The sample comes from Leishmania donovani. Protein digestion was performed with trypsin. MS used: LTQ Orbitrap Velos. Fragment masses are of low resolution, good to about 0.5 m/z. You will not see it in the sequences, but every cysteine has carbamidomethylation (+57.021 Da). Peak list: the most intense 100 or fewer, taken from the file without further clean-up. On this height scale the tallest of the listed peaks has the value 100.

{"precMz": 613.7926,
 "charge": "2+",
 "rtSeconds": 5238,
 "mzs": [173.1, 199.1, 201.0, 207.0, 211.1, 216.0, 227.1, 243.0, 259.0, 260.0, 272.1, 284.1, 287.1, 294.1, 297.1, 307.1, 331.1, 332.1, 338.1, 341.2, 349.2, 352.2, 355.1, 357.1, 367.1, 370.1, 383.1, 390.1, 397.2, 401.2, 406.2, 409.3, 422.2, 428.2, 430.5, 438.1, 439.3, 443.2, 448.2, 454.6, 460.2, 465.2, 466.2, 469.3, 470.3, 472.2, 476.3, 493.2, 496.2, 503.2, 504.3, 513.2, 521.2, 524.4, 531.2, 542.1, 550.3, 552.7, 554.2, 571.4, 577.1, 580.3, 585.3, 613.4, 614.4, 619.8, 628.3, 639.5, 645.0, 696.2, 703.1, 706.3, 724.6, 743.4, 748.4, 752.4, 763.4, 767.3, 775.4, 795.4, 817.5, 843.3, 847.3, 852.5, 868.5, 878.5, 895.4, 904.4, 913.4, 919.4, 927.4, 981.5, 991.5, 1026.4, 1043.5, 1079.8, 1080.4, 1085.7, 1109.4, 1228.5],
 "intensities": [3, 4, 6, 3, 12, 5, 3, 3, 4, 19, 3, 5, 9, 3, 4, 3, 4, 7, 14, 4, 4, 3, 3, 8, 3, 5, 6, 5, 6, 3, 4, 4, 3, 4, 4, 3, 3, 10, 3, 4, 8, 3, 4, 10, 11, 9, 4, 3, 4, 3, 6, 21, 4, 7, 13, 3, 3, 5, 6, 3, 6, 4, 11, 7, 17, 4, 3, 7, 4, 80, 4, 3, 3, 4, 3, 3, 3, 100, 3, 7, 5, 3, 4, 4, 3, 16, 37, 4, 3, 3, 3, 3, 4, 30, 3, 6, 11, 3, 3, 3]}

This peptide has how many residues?
11 residues long.

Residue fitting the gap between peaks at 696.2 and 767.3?
A gap of 71.1 fits alanine (A), residue mass 71.0.

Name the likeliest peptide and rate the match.
SLMQAGDDYVK 99%

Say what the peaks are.
ion	m/z
y7	767.3
y6	696.2
y8	895.4
y9	1026.4
b5-H2O	513.2
y8-NH3	878.5
b5	531.2
b10	1080.4
b4-NH3	443.2
b4	460.2
y4	524.4
b3	332.1
b2	201.0
y3	409.3
b9	981.5
a2	173.1

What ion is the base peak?
The m/z 767.3 peak is y7, meaning the last 7 residues (AGDDYVK), charge 1+.